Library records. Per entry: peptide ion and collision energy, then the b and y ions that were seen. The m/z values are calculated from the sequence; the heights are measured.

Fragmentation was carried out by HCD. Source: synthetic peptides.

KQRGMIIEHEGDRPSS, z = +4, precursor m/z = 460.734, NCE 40
#1 106.050  91 y_1
#2 290.135  200 y_3
#3 301.166  54 b_5++
#4 357.708  127 b_6++
#5 414.250  73 b_7++
#6 442.696  345 y_8++
#7 446.236  272 y_4
#8 478.771  91 b_8++
#9 507.218  54 y_9++
#10 547.300  54 b_9++
#11 561.263  91 y_5
#12 563.760  54 y_10++
#13 571.278  182 y_15+++
#14 601.324  54 b_5
#15 618.284  999 y_6
#16 620.302  54 y_11++
#17 714.408  109 b_6
#18 747.327  799 y_7
#19 827.492  36 b_7
#20 884.386  164 y_8
#21 956.535  54 b_8
#22 1013.428  91 y_9

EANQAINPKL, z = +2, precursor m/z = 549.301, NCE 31
#1 132.102  50 y_1
#2 201.087  110 b_2
#3 260.197  280 y_2
#4 315.130  80 b_3
#5 357.250  999 y_3
#6 443.188  50 b_4
#7 471.293  609 y_4
#8 514.226  80 b_5
#9 584.377  390 y_5
#10 627.310  30 b_6
#11 655.414  629 y_6
#12 783.472  230 y_7
#13 897.515  220 y_8
#14 968.552  40 y_9

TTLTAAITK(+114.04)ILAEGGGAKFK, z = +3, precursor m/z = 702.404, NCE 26
#1 147.113  30 y_1
#2 203.103  300 b_2
#3 294.181  40 y_2
#4 316.187  40 b_3
#5 417.234  70 b_4
#6 488.271  30 b_5
#7 489.274  30 y_10++
#8 559.309  30 b_6
#9 607.356  40 y_6
#10 664.378  160 y_7
#11 666.885  70 y_12++
#12 672.393  30 b_7
#13 717.409  160 y_13++
#14 773.951  180 y_14++
#15 793.420  120 y_8
#16 809.470  420 y_15++
#17 844.988  609 y_16++
#18 864.457  260 y_9
#19 895.512  999 y_17++
#20 952.054  849 y_18++
#21 977.541  120 y_10
#22 1002.578  40 y_19++
#23 1090.625  70 y_11

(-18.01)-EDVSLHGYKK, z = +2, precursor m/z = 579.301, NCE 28
#1 147.113  999 y_1
#2 227.066  20 b_2
#3 275.208  280 y_2
#4 316.679  110 y_5++
#5 326.135  200 b_3
#6 373.221  120 y_6++
#7 413.167  460 b_4
#8 416.737  559 y_7++
#9 438.271  120 y_3
#10 466.272  669 y_8++
#11 495.293  929 y_4
#12 506.248  20 b_9++
#13 523.785  20 y_9++
#14 526.251  30 b_5
#15 632.352  919 y_5
#16 663.310  519 b_6
#17 720.331  240 b_7
#18 745.436  180 y_6
#19 832.468  210 y_7
#20 883.394  340 b_8
#21 1011.489  410 b_9